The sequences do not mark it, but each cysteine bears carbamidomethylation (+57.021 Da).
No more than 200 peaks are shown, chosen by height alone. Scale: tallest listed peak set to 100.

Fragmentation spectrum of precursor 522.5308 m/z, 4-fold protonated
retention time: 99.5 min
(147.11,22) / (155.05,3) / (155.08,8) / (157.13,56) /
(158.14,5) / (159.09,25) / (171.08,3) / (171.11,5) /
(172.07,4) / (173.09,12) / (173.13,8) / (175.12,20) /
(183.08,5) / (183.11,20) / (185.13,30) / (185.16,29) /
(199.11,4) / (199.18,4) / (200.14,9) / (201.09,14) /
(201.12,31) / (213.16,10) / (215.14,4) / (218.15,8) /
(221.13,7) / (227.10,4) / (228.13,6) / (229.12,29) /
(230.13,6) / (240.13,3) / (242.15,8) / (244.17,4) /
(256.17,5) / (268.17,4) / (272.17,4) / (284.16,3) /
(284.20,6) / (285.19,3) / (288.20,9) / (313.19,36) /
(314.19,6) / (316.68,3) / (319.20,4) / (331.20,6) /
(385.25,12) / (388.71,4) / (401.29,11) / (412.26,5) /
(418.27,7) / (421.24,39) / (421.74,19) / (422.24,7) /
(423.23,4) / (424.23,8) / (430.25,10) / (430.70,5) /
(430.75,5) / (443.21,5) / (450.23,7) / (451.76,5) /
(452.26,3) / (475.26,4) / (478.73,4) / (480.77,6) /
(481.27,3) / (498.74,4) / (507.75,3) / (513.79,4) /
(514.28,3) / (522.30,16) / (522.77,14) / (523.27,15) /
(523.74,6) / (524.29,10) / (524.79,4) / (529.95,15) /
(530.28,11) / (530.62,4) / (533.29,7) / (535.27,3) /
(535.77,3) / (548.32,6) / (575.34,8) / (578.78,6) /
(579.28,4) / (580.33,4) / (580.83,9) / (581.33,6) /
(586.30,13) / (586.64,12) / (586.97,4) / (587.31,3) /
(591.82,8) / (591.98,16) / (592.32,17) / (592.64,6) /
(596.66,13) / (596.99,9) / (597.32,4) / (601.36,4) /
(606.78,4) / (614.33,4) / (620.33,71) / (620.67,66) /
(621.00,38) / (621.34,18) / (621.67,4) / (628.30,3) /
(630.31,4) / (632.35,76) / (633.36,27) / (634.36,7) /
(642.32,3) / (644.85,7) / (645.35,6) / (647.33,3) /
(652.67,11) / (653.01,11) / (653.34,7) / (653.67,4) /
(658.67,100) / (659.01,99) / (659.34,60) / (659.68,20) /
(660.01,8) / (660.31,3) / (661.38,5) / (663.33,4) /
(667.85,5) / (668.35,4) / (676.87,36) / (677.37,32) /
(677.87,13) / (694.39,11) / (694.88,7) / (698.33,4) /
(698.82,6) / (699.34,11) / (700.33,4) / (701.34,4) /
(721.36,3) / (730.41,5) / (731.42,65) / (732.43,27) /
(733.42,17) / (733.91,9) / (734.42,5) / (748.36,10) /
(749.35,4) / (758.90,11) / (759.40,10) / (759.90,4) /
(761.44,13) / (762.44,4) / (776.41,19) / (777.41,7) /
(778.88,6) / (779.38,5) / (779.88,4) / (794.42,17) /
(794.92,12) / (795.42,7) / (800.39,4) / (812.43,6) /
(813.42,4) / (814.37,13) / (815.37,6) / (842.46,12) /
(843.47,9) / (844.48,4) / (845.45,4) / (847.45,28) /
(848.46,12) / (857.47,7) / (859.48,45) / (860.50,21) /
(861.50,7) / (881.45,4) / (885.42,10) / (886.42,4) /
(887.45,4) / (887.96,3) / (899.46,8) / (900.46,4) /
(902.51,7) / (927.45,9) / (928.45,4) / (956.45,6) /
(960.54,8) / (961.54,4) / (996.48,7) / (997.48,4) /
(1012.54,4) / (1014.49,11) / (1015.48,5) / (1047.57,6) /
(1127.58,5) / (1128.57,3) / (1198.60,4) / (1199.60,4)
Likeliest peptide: LDAGRLEGDLSLADKDVTAK
Certainty: 0.55
Next best: LDGARLEGDLSLADKDVTAK (0.45)
Precursor neutral mass: 2086.094 Da
Annotated peaks, taking the likeliest candidate:
ion	m/z
y_1 +K	147.11
y_2 +A	218.15
y_3 +T	319.20
y_4 +V	418.27
y_5 +D	533.29
y_6 +K	661.38
y_6++	331.20
y_7 +D	776.41
y_7++	388.71
y_8 +A	847.45
y_8++	424.23
y_9 +L	960.54
y_9++	480.77
y_10 +S	1047.57
y_10++	524.29
y_11++ +L	580.83
y_17+++	596.66
y_18+++ +A	620.33
y_19+++ +D	658.67
b_2 +LD	229.12
b_8	812.43
b_9 +D	927.45
b_11 +LS	1127.58
y_2-H2O	200.14
b_8-H2O	794.42
a_2	201.12
a_9	899.46
y_9++ 13C	481.27
y_10++ 13C	524.79
y_11++ 13C	581.33
y_17+++ 13C	596.99
y_18+++ 13C	620.67
y_18+++ 13C2	621.00
y_18+++ 13C3	621.34
y_19+++ 13C	659.01
y_19+++ 13C2	659.34
y_19+++ 13C3	659.68
y_7 13C	777.41
b_8-H2O 13C	795.42
y_8 13C	848.46
a_9 13C	900.46
b_9 13C	928.45
y_9 13C	961.54

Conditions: The sample was sourced from Homo sapiens. Sample conditions: material: glioblastoma cell line cells. Acquired with HCD fragmentation.